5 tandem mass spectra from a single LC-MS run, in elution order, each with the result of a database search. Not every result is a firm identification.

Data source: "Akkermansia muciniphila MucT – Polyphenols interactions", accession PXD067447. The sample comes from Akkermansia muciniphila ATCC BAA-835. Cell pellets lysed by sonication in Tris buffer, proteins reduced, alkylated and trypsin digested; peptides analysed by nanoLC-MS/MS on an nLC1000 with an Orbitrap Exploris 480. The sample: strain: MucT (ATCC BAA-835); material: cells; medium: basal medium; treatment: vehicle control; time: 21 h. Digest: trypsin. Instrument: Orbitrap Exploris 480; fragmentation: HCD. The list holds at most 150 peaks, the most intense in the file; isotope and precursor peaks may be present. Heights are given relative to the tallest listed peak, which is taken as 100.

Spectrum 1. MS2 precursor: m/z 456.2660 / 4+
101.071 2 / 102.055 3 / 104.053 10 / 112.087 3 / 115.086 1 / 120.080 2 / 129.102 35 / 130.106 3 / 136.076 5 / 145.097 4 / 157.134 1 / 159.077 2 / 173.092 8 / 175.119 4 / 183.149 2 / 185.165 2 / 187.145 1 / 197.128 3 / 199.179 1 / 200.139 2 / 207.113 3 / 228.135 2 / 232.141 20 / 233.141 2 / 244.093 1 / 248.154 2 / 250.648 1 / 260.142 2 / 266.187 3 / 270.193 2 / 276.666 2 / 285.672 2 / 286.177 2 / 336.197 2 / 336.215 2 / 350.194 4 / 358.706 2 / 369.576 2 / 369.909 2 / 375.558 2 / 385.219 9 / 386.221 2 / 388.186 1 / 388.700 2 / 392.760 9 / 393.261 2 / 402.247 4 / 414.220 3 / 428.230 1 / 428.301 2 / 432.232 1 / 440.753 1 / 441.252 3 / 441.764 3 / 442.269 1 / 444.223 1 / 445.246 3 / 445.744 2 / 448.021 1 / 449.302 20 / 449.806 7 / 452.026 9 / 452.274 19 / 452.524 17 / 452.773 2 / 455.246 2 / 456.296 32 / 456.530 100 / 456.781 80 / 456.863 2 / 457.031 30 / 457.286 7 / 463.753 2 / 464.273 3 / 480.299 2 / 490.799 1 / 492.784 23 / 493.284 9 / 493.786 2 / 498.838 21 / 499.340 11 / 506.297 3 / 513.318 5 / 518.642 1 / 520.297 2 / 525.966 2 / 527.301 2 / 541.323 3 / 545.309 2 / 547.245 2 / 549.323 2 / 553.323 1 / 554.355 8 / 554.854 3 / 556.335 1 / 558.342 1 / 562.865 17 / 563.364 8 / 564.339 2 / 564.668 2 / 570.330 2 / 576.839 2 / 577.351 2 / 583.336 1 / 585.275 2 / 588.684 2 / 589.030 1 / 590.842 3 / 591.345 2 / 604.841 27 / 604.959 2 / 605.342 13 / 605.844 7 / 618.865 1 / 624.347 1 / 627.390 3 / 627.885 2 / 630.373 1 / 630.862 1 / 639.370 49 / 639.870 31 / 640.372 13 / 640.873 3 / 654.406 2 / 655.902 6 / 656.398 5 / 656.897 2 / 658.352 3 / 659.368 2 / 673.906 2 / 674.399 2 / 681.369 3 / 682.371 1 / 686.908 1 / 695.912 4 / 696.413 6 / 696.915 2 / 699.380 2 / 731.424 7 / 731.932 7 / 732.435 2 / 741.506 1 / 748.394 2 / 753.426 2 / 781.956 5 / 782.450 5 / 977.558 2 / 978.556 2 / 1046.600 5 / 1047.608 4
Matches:
1) MKTALPT[Dehydrated]IGIRPTIDGR [90%]
Precursor error: +3.0 ppm
Bond coverage: 12 of 16
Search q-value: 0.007
Species: Akkermansia muciniphila
Matched peaks:
y1: 175.119
y2: 232.141
y6: 658.352
y8(2+): 464.273
y9(2+): 492.784
y10(2+): 549.323
y11(2+): 590.842
y12(2+): 639.370
y13(2+): 695.912
y14(2+): 731.424
y15(2+): 781.956
y16(3+): 564.339
b2: 260.142
b4: 432.232
b5: 545.309
y12-H2O(2+): 630.373
y12-NH3(2+): 630.862
y13-H2O(2+): 686.908
b4-H2O: 414.220
b5-H2O: 527.301
b6-H2O: 624.347
internal TAL: 286.177
immonium M: 104.053
immonium R-NH3: 112.087
y2 M+1: 233.141
y9(2+) M+1: 493.284
y9(2+) M+2: 493.786
y11(2+) M+1: 591.345
y12(2+) M+1: 639.870
y12(2+) M+2: 640.372
y12(2+) M+3: 640.873
y13(2+) M+1: 696.413
y13(2+) M+2: 696.915

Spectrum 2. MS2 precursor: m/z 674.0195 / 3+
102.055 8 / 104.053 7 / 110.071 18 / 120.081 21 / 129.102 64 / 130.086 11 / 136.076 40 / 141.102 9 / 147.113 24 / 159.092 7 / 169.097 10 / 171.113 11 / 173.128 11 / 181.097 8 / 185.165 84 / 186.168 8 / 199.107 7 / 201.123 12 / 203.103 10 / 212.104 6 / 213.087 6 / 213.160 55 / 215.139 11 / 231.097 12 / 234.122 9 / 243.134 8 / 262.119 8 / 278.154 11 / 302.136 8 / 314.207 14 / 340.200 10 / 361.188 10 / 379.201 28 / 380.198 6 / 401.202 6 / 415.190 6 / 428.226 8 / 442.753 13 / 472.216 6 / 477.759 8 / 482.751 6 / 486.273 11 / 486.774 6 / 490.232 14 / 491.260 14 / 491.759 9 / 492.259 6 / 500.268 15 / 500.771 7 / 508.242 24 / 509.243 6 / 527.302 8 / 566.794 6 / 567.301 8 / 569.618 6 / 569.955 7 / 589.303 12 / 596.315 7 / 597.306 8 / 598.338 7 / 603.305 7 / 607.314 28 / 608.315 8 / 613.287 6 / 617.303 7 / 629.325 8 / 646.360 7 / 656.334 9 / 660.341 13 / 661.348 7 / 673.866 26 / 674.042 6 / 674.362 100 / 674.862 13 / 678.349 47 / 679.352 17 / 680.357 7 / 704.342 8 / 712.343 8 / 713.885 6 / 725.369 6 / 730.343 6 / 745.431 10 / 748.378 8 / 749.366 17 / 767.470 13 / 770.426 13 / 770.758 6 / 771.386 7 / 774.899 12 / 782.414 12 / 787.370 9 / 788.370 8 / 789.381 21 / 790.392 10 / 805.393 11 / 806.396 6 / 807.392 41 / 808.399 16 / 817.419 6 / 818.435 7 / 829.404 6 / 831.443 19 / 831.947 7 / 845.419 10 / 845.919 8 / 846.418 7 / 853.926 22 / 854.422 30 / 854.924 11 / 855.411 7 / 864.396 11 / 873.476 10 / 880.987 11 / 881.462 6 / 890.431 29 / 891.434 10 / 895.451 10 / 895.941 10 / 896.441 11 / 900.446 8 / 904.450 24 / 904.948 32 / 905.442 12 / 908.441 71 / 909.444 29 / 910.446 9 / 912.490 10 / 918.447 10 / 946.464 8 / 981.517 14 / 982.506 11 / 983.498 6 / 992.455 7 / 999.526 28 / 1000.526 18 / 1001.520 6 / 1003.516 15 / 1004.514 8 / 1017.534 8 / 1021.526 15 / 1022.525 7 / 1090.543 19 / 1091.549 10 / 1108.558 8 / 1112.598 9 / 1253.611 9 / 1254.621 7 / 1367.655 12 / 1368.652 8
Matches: no reliable match

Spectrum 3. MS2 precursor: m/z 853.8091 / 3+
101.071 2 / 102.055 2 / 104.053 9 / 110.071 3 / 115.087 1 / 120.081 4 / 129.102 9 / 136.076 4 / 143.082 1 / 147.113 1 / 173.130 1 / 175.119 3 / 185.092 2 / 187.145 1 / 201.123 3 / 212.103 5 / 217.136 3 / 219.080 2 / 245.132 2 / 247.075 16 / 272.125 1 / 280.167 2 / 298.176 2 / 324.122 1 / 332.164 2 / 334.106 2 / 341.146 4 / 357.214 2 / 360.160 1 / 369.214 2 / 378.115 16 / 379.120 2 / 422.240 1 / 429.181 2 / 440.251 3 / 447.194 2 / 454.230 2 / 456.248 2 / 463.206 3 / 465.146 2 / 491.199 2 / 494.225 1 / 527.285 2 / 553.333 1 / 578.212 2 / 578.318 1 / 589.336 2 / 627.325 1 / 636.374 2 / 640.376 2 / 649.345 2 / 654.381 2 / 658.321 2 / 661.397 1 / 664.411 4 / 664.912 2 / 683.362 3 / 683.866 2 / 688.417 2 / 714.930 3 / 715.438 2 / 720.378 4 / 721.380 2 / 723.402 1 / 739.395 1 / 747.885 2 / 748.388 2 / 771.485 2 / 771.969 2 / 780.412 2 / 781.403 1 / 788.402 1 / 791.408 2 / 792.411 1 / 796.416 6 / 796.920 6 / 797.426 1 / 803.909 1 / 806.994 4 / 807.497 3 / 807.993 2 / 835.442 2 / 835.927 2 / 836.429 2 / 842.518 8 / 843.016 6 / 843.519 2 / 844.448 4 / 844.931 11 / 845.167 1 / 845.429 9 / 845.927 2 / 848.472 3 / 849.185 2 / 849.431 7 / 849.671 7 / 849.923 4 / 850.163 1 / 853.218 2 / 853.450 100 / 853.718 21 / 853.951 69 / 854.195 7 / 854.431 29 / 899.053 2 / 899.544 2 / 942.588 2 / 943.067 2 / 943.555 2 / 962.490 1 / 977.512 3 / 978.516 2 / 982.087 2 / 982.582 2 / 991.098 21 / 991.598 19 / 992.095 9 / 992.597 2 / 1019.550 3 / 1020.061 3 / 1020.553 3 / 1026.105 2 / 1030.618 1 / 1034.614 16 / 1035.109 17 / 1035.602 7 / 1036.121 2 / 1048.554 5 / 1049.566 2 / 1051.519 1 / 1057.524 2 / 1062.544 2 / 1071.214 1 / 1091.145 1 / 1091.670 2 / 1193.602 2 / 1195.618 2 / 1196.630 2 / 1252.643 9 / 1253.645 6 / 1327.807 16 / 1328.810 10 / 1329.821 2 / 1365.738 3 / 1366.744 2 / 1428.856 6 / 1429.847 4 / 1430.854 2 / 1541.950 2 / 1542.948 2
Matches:
1) MDMISPSIAALTPSLTLKVTNRAK selected as M+1 [99%]
Bond coverage: 13 of 23
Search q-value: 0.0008
Species: Akkermansia muciniphila
Matched peaks:
y1: 147.113
y5: 589.336
y6: 688.417
y12: 1327.807
y12(2+): 664.411
y13: 1428.856
y13(2+): 714.930
y14: 1541.950
y14(2+): 771.485
y15(2+): 806.994
y16(2+): 842.518
y17(2+): 899.053
y19(2+): 991.098
y20(2+): 1034.614
y21(2+): 1091.145
b2: 247.075
b3: 378.115
b4: 491.199
y1-H2O: 129.102
y2-NH3: 201.123
y19-H2O(2+): 982.087
y20-NH3(2+): 1026.105
a2: 219.080
a4: 463.206
internal AA-CO: 115.087
internal AA: 143.082
internal SP: 185.092
internal MI-CO: 217.136
internal MI: 245.132
internal SPS: 272.125
internal ISP-H2O: 280.167
internal ISP: 298.176
internal MIS: 332.164
internal AALT: 357.214
internal DMI: 360.160
internal PSIA: 369.214
internal PSIAA: 440.251
internal DMIS: 447.194
internal PSIAAL: 553.333
immonium M: 104.053
b3 M+1: 379.120
y12(2+) M+1: 664.912
y13(2+) M+1: 715.438
y15(2+) M+1: 807.497
y15(2+) M+2: 807.993
y16(2+) M+1: 843.016
y16(2+) M+2: 843.519
y19-H2O(2+) M+1: 982.582
y19(2+) M+1: 991.598
y19(2+) M+2: 992.095
y19(2+) M+3: 992.597
y20(2+) M+1: 1035.109
y20(2+) M+2: 1035.602
y12 M+1: 1328.810
y12 M+2: 1329.821
y14 M+1: 1542.948

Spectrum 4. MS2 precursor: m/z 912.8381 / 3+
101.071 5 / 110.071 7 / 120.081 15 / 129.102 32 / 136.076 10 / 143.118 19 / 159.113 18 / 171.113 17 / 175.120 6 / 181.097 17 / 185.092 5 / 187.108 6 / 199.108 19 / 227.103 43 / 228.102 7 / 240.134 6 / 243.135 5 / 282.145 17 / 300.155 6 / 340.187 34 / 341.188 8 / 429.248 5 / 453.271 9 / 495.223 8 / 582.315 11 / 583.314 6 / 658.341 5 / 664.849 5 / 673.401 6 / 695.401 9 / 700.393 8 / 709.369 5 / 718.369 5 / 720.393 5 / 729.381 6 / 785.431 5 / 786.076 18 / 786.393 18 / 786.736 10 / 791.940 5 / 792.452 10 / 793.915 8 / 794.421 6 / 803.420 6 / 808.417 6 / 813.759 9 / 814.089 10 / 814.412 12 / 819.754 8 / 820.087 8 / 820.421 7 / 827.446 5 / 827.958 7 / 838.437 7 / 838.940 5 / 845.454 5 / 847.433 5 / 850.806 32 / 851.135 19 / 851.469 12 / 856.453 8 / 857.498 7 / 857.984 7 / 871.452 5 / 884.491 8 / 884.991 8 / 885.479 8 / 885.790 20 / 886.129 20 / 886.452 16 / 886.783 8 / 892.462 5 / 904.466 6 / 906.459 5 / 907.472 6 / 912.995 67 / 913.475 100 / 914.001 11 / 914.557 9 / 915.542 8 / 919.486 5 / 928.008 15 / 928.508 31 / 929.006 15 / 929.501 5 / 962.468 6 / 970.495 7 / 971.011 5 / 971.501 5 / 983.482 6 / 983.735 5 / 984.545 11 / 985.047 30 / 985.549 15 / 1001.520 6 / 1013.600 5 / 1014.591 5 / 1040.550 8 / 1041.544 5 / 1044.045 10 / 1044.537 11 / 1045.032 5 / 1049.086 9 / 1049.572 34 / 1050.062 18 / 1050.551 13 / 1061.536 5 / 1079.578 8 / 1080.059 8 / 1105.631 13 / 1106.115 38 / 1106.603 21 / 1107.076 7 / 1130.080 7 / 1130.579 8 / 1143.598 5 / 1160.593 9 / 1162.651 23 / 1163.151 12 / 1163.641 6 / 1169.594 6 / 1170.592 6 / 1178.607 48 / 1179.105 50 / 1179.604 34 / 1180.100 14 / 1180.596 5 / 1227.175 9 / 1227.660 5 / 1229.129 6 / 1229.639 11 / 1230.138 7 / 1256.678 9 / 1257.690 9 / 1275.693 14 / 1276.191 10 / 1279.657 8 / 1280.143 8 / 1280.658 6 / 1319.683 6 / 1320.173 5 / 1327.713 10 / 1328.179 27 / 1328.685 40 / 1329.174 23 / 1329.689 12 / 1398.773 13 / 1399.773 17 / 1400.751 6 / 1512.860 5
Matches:
1) SVPEILELSNAAIAANEVQ[Deamidated]IEKQLR [70%]
2) SVPEILELSNAAIAAN[Deamidated]EVQIEKQLR [20%]
Localization is not certain.
Species: Akkermansia muciniphila
Matched peaks, taking the likeliest candidate:
y1: 175.120
y5: 673.401
y7: 915.542
y8: 1014.591
y10: 1257.690
y11(2+): 664.849
y12: 1399.773
y12(2+): 700.393
y13: 1512.860
y14(2+): 792.452
y15(2+): 827.958
y17(2+): 928.508
y18(2+): 985.047
y19(2+): 1049.572
y20(2+): 1106.115
y21(2+): 1162.651
y22(2+): 1227.175
y23(2+): 1275.693
y23(3+): 850.806
b2: 187.108
y17-H2O(2+): 919.486
y19-H2O(2+): 1040.550
a2: 159.113
internal PEI: 340.187
internal PEIL: 453.271
internal PEILE: 582.315
internal PEILEL: 695.401
immonium Q: 101.071
internal PEI M+1: 341.188
internal PEILE M+1: 583.314
y23(3+) M+1: 851.135
y23(3+) M+2: 851.469
y17(2+) M+1: 929.006
y17(2+) M+2: 929.501
y18(2+) M+1: 985.549
y21(2+) M+1: 1163.151
y23(2+) M+1: 1276.191

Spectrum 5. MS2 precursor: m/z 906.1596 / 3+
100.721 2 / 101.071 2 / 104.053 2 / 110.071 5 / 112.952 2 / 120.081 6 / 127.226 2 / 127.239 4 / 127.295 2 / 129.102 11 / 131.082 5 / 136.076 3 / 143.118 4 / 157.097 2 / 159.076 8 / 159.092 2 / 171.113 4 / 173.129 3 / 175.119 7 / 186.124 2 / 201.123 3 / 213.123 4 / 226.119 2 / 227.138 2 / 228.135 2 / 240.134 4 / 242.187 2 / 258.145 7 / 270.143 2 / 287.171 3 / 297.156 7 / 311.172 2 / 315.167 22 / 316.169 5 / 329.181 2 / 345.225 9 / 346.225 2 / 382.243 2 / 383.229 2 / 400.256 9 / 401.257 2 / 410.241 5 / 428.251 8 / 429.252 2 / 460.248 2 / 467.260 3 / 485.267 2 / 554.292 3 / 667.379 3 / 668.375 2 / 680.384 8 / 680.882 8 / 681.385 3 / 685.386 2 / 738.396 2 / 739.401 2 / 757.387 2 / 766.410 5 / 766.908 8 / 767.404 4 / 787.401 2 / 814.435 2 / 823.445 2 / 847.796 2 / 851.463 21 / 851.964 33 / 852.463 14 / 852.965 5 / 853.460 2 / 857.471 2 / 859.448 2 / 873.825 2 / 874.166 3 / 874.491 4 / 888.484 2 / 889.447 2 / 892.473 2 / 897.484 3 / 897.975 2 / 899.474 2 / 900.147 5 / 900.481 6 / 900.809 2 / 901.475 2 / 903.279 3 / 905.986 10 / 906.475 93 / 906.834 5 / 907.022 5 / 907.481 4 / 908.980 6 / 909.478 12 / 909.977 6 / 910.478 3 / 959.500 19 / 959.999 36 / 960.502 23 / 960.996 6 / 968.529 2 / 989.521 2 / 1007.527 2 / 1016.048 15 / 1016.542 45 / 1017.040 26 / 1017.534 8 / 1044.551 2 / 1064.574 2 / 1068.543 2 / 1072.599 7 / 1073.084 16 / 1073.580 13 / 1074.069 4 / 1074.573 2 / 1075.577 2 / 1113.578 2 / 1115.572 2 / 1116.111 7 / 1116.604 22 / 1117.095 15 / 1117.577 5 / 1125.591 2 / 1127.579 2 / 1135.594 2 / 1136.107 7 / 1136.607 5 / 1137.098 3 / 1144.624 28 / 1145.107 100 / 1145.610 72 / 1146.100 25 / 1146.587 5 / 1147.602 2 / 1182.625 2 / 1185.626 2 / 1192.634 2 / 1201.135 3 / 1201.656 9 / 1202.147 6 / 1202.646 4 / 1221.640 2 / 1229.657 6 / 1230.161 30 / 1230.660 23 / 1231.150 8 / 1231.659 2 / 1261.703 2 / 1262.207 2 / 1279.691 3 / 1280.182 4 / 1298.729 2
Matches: unidentified